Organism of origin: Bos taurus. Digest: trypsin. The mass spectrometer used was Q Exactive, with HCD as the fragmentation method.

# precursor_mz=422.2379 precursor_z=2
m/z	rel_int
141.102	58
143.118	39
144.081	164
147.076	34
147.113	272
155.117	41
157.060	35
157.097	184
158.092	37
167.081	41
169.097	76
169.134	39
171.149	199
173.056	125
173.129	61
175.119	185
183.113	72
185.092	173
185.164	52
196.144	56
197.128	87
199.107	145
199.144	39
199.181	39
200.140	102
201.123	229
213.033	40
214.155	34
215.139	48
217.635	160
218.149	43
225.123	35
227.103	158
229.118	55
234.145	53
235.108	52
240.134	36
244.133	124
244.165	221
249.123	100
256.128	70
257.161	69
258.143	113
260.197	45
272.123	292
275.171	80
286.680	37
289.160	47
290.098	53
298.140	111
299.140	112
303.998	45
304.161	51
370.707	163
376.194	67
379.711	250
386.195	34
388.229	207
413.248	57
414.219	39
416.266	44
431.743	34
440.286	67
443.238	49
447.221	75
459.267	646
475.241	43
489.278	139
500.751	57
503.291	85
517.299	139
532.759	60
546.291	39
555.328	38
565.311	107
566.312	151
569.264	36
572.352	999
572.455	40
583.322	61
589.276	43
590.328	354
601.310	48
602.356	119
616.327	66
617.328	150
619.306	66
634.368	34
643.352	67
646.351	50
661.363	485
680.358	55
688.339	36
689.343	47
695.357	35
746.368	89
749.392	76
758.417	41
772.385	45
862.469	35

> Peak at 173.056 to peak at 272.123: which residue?
Difference 99.067, in line with valine (V) (residue mass 99.068).

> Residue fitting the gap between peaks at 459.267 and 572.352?
The residue matching the gap of 113.085 is leucine or isoleucine (L/I), residue mass 113.084.

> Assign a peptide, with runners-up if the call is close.
1) DGVIAVNR	99%

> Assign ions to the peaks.
158.092 y1-NH3; 173.056 b2; 175.119 y1; 244.133 a3; 272.123 b3; 286.680 y5 2+; 289.160 y2; 388.229 y3; 459.267 y4; 555.328 y5-NH3; 572.352 y5

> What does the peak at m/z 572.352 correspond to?
m/z 572.352 corresponds to y5, i.e. the last 5 residues (IAVNR), charge 1+.

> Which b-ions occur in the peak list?
b2 and b3.

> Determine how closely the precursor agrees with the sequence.
The theoretical m/z is 422.2378, which gives an error of +0.3 ppm.